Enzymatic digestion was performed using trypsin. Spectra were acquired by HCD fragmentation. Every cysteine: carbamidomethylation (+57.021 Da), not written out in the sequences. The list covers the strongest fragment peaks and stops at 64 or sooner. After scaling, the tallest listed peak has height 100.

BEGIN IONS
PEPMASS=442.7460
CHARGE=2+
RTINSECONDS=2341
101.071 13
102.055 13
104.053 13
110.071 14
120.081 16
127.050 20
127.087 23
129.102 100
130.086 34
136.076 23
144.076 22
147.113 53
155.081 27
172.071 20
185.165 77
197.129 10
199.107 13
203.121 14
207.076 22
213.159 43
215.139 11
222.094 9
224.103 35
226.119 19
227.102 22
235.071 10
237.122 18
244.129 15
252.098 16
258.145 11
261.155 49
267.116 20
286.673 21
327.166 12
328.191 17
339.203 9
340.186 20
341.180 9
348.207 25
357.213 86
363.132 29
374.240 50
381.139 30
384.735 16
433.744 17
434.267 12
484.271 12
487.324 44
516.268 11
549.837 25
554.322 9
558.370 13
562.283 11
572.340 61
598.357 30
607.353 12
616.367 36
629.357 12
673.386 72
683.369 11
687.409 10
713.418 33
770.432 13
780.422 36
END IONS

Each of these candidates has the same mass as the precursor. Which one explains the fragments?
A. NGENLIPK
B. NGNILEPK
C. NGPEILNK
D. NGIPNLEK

The answer is C.

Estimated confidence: very high, 99%
Labelled peaks: 129.102 -> y1-H2O | 357.213 -> y6(2+) | 147.113 -> y1 | 374.240 -> y3 | 261.155 -> y2 | 487.324 -> y4 | 616.367 -> y5 | 130.086 -> y1-NH3 | 713.418 -> y6 | 381.139 -> b4-NH3 | 598.357 -> y5-H2O | 348.207 -> y6-H2O(2+) | 144.076 -> a2 | 172.071 -> b2 | 340.186 -> int. PEI | 433.744 -> p-H2O(2+) | 252.098 -> b3-NH3 | 244.129 -> y2-NH3 | 102.055 -> immonium E | 770.432 -> y7